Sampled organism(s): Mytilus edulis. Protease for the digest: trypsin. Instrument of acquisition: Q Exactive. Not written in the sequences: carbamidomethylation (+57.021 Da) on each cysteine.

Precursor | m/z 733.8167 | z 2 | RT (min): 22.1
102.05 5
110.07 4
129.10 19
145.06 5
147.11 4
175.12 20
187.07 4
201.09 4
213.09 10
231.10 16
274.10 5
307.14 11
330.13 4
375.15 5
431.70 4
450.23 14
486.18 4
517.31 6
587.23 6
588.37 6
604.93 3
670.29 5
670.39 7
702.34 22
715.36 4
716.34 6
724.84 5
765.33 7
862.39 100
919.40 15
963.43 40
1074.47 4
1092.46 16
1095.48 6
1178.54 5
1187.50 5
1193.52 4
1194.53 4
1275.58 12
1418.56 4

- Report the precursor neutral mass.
  In daltons, 1465.619, from (m/z − 1.00728) × 2.

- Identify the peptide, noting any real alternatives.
  SGETETPAEDTSSR
Probability correct: 0.99

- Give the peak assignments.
  102.05: imm E; 145.06: b2; 175.12: y1; 187.07: int(GE); 201.09: int(AE); 213.09: int(ET-H2O); 231.10: int(ET); 274.10: b3; 375.15: b4; 431.70: y8²⁺; 450.23: y4; 486.18: b5-H2O; 587.23: b6-H2O; 765.33: y7; 862.39: y8; 963.43: y9; 1074.47: y10-H2O; 1092.46: y10; 1193.52: y11

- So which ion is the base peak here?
  m/z 862.39 is assigned as y8, that is, the last 8 residues (PAEDTSSR), charge 1+.